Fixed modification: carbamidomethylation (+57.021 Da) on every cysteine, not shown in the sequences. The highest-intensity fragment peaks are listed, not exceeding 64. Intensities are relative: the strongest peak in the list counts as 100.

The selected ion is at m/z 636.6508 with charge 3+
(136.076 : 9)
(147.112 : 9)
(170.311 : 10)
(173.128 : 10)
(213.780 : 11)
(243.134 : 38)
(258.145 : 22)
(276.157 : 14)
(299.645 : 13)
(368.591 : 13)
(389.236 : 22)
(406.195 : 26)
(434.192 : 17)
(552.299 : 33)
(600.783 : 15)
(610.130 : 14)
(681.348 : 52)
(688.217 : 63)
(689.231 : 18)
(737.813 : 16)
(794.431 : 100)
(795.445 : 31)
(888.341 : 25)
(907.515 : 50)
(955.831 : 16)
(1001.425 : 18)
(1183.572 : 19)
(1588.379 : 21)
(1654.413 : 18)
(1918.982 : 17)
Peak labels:
y1: 147.112
y2: 276.157
y3: 389.236
y4: 552.299
y5: 681.348
y6: 794.431
y7: 907.515
b8: 888.341
b9: 1001.425
y2-H2O: 258.145
a2: 173.128
int LE: 243.134
int LEY: 406.195
Imm-Y: 136.076
Best candidate: LSPEDCADLILEYIEK (almost certain, 99%)
Calculated monoisotopic mass: 1906.9234 Da | Matched intensity: 58% | Cleavages seen: 8 of 15 | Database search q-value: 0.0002 | Observed mass: 1906.931 Da | Residues whose order the peaks leave open: L1-D8

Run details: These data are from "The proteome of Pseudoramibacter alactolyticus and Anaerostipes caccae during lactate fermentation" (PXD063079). Organisms in this study: Anaerostipes caccae and Pseudoramibacter alactolyticus. Recorded for this sample: material: cells; time: mid-exponential phase. Proteolysis: trypsin. Acquired on Q Exactive with HCD.